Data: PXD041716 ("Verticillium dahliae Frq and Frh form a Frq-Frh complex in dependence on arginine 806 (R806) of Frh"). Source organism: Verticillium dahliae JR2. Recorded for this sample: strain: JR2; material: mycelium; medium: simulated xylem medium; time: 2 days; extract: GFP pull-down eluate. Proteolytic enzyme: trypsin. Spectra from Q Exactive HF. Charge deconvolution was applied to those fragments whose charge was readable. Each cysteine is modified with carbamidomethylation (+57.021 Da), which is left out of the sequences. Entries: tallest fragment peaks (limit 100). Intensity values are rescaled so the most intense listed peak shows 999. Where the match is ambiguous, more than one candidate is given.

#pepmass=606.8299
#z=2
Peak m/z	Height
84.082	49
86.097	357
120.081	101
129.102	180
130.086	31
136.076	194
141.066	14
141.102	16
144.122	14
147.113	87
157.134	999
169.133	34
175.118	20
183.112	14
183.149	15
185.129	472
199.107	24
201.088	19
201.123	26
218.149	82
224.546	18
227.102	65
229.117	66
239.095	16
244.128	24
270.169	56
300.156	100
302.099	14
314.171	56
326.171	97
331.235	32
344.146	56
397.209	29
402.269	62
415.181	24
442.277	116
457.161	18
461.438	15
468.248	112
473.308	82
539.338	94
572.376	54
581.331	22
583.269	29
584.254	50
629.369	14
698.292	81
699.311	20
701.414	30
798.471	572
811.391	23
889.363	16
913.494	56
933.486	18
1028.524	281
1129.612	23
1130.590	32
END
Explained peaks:
imm K-NH3: 84.082
imm L/I: 86.097
y1-H2O: 129.102
y1-NH3: 130.086
y1: 147.113
a2: 157.134
b2: 185.129
PE-CO internal: 199.107
y2-NH3: 201.123
y2: 218.149
PE internal: 227.102
LD internal: 229.117
b3: 300.156
PEV internal: 326.171
y3: 331.235
LDD internal: 344.146
PEVA internal: 397.209
y4: 402.269
b4: 415.181
PEVAA internal: 468.248
y5: 473.308
y6: 572.376
PEVAAI internal: 581.331
y7: 701.414
y8: 798.471
b8: 811.391
y9: 913.494
y10: 1028.524
Candidates:
1. ALDDPEVAAIAK: 99%
Bonds covered: 10 of 11
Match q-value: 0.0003
Measured neutral mass: 1211.645 Da
Order taken from the database: A1-L2